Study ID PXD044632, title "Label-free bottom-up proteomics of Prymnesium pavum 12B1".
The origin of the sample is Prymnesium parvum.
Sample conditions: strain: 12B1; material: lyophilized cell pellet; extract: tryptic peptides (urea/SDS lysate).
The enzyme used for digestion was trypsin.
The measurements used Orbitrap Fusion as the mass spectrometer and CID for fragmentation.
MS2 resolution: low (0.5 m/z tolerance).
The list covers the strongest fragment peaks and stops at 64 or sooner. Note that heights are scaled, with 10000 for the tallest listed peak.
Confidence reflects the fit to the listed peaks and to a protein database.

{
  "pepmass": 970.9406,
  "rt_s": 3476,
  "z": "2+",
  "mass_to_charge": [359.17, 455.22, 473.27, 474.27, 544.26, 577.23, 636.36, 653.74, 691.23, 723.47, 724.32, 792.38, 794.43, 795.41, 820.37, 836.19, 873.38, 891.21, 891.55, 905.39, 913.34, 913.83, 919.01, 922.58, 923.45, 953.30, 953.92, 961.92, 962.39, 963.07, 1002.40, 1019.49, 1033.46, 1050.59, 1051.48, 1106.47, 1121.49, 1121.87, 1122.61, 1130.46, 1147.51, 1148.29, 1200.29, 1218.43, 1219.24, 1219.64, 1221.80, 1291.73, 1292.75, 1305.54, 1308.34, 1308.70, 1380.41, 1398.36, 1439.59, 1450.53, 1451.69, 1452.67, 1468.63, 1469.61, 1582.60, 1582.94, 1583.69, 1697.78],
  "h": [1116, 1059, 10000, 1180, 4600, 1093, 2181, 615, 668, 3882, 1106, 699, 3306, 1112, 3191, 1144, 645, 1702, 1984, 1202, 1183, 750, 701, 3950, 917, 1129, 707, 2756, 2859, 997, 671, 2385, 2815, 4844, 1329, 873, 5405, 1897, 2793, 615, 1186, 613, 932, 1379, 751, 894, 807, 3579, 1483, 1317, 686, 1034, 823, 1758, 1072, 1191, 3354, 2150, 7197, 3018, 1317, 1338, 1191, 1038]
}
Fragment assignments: y5+ at 473.27 | y6+ +Y at 636.36 | y7+ +S at 723.47 | y8+ +A at 794.43 | y9+ +Q at 922.58 | y10+ +Q at 1050.59 | y11+ +A at 1121.49 | y13+ +GL at 1291.73 | y14+ +C(+57.02) at 1451.69 | y16+ +DM at 1697.78 | y17++ +K at 913.83 | b3+ +DKD at 359.17 | b7+ at 820.37 | b8+ +A at 891.55 | b9+ +Q at 1019.49 | b10+ +Q at 1147.51 | b11+ +A at 1218.43 | b12+ +S at 1305.54 | b13+ +Y at 1468.63 | y5-H2O+ at 455.22 | y10-NH3+ at 1033.46 | b8-H2O+ at 873.38 | b9-NH3+ at 1002.40 | b10-NH3+ at 1130.46 | a7+ at 792.38 | prec-H2O++ at 961.92 | y5+ isotope at 474.27 | y7+ isotope at 724.32 | y8+ isotope at 795.41 | y9+ isotope at 923.45 | y10+ isotope at 1051.48 | b11+ isotope at 1219.24 | y13+ isotope at 1292.75 | y14+ isotope at 1452.67 | b13+ isotope at 1469.61
Peptide: DKDMC(+57.02)GLAQQASYPTGAK (confidence 0.99)
Modifications: carbamidomethylation on C5
Matched intensity: 69%
Backbone bonds with an ion: 12 of 17
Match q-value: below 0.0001
Neutral mass: 1939.867 Da